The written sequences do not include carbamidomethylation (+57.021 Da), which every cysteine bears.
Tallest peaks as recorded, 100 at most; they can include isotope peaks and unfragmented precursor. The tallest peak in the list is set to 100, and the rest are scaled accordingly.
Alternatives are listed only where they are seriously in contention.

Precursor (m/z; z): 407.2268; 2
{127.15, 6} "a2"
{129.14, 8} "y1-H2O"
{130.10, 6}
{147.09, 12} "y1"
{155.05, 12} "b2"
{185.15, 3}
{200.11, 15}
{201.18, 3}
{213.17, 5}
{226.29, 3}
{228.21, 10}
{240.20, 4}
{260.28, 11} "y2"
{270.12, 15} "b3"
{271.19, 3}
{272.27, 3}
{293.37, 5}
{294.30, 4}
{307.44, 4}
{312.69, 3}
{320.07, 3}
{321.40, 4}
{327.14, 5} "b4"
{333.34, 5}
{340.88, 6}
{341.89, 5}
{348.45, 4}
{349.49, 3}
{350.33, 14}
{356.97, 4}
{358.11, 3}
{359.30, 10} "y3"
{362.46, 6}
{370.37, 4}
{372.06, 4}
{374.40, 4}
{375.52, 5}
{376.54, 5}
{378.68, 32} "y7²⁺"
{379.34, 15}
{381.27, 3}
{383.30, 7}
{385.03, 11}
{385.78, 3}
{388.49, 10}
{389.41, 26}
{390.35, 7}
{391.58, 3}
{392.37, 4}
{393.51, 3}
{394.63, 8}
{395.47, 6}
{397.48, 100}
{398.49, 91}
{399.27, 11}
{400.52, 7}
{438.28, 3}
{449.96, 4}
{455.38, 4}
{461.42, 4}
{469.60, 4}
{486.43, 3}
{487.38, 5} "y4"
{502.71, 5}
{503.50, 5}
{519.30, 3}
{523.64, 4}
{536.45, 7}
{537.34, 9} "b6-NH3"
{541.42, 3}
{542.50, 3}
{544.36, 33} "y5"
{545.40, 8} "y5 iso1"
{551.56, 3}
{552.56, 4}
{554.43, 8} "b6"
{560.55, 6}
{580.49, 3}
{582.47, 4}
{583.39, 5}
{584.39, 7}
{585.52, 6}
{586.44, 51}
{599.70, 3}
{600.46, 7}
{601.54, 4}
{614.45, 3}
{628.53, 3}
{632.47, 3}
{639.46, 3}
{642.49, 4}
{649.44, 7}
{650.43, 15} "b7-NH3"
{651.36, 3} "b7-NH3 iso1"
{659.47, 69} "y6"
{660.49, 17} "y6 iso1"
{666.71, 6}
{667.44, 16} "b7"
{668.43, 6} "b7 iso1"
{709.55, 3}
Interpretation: GPDGQVIK [near certain]
Molecular formula: C35H60N10O12; Calculated monoisotopic mass: 812.4392 Da; Precursor mass error: -0.2 ppm; Explained intensity: 32%; Bonds covered: 7 of 7; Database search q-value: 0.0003; Protein: Succinate--CoA ligase [ADP-forming] subunit beta (sucC, P80886); Location: 87-94; Species: Bacillus subtilis; Termini: one end was not made by the enzyme; Stretches of unproven order: none

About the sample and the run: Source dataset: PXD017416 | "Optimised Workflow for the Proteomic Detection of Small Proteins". This sample is of Bacillus subtilis subsp. subtilis str. 168 origin. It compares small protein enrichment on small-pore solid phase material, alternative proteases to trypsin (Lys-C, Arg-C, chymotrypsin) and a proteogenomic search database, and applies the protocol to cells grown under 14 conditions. Conditions of this sample: strain: 168 trp+; material: cells (intracellular proteins); extract: Arg-C digest; method: LTQ Orbitrap Elite, CID. The enzyme used for digestion was trypsin. Spectra were acquired by CID fragmentation. MS2 resolution: low (0.5 m/z tolerance).